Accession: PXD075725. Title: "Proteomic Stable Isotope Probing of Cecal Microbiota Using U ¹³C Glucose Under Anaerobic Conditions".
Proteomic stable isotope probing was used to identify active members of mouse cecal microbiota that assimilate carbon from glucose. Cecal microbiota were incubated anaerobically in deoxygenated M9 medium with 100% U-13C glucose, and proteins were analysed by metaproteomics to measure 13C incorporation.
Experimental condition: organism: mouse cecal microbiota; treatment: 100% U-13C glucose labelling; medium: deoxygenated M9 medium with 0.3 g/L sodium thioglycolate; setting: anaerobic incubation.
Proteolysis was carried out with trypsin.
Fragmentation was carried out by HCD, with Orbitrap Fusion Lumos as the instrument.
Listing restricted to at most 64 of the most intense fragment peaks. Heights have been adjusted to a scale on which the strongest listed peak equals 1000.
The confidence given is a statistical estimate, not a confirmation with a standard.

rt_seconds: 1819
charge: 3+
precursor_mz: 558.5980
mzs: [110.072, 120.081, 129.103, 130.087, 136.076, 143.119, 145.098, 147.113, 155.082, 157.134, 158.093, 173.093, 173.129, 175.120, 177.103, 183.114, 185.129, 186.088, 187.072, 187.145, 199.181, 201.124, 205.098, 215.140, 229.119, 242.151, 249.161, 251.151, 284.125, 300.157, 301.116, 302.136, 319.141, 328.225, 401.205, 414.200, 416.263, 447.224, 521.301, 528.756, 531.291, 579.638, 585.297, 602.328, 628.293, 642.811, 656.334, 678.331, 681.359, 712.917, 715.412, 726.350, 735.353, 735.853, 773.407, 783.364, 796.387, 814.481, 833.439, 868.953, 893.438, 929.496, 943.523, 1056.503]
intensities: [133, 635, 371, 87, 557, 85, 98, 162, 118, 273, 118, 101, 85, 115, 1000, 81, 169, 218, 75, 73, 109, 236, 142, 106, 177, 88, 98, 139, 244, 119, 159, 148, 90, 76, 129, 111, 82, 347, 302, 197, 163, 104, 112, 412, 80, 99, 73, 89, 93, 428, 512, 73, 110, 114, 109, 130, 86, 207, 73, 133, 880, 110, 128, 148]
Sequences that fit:
* GFNADLYPDGEKGYK, very strong, 99%
Theoretical neutral mass: 1672.7733 Da
Precursor error: -0.7 ppm
Explained intensity: 55%
Residues the ladder does not order: G1-F2, G10-Y14
Labelled peaks: 120.08 = imm. F; 129.10 = y1-H2O; 130.09 = y1-NH3; 136.08 = imm. Y; 147.11 = y1; 158.09 = internal NA-CO; 177.10 = a2; 186.09 = internal NA; 187.07 = internal AD; 201.12 = internal DL-CO; 205.10 = b2; 229.12 = internal DL; 300.16 = internal ADL; 301.12 = internal NAD; 319.14 = b3; 414.20 = internal NADL; 447.22 = y8++; 528.76 = y9++; 585.30 = y10++; 642.81 = y11++; 678.33 = y12++; 681.36 = y6; 726.35 = y13-H2O++; 735.35 = y13++; 735.85 = y13++ isotope; 796.39 = y7; 893.44 = y8; 1056.50 = y9